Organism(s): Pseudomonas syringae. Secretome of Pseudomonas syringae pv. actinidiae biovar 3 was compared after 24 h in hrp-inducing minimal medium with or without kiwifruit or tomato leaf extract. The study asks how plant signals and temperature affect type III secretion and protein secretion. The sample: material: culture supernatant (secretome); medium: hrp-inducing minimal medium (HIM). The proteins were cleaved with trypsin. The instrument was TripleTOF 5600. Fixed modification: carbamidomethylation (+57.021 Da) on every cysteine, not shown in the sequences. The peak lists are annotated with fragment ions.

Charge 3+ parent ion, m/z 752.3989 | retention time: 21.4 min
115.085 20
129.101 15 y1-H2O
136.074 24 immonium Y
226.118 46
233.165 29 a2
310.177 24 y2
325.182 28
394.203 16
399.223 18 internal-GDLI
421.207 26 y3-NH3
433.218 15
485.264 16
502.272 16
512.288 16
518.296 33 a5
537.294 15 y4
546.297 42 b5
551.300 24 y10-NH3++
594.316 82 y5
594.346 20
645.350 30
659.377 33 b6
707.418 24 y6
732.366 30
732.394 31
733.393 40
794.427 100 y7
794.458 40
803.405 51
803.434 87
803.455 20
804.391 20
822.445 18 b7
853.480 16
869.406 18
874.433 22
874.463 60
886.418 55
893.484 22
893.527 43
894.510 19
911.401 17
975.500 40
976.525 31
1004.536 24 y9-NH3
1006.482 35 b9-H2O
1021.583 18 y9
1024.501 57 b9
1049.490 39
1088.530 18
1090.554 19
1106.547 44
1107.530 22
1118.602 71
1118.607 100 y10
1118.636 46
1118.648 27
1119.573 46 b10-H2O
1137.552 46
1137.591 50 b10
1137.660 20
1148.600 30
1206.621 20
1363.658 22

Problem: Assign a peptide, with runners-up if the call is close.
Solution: LFGDLIYDSLPQVSLGVQYK
Match confidence: almost certain

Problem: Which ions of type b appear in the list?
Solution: b5, b6, b7, b9 and b10.

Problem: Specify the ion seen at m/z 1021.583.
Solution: The peak at m/z 1021.583 belongs to y9, i.e. the last 9 residues (QVSLGVQYK), charge 1+.

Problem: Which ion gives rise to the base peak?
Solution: At m/z 794.427: y7, corresponding to the last 7 residues (SLGVQYK), charge 1+.

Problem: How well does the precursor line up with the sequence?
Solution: The computed m/z is 752.4035; the error is therefore -6.1 ppm.